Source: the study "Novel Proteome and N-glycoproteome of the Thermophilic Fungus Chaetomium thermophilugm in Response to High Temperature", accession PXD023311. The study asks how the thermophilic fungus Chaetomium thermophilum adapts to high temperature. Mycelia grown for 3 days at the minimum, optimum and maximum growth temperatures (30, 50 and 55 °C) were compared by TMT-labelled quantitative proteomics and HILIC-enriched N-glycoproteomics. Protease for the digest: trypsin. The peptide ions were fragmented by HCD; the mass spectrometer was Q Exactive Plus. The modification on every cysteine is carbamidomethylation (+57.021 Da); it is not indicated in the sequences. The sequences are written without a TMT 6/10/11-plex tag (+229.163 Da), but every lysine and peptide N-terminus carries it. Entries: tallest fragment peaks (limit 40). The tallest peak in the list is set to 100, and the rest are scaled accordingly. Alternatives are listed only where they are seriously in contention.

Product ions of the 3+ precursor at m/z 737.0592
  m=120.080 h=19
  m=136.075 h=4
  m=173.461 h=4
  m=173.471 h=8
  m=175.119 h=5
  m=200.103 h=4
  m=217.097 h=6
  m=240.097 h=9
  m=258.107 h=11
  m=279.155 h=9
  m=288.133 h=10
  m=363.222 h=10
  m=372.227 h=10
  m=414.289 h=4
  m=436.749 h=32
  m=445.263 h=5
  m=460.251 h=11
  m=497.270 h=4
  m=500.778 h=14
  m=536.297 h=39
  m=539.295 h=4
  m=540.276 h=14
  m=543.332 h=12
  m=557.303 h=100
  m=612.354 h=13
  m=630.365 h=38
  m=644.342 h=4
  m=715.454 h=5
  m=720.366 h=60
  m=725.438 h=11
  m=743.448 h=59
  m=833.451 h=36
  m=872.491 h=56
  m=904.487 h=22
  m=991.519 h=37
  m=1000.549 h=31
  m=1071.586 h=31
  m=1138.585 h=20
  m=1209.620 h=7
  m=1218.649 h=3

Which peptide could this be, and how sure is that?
{"ALESLEQAFSALYPPSTR": "very strong, 99%"}

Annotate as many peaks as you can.
175.119 -> y1; 460.251 -> y4; 557.303 -> y5; 279.155 -> y5²⁺; 720.366 -> y6; 833.451 -> y7; 904.487 -> y8; 991.519 -> y9; 1138.585 -> y10; 1209.620 -> y11; 414.289 -> b2; 543.332 -> b3; 630.365 -> b4; 743.448 -> b5; 872.491 -> b6; 1000.549 -> b7; 1071.586 -> b8; 1218.649 -> b9; 539.295 -> y5-H2O; 540.276 -> y5-NH3; 612.354 -> b4-H2O; 725.438 -> b5-H2O; 715.454 -> a5; 200.103 -> int QA; 240.097 -> int EQ-H2O; 258.107 -> int EQ; 120.080 -> imm F; 136.075 -> imm Y

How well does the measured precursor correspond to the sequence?
The calculated m/z comes out at 737.0616, for an error of -3.2 ppm.

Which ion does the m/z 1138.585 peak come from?
m/z 1138.585 is y10: the last 10 residues (FSALYPPSTR), charge 1+.

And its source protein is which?
3-phytase (CTHT_0069970, G0SHG8, Chaetomium thermophilum), residues 160 to 177.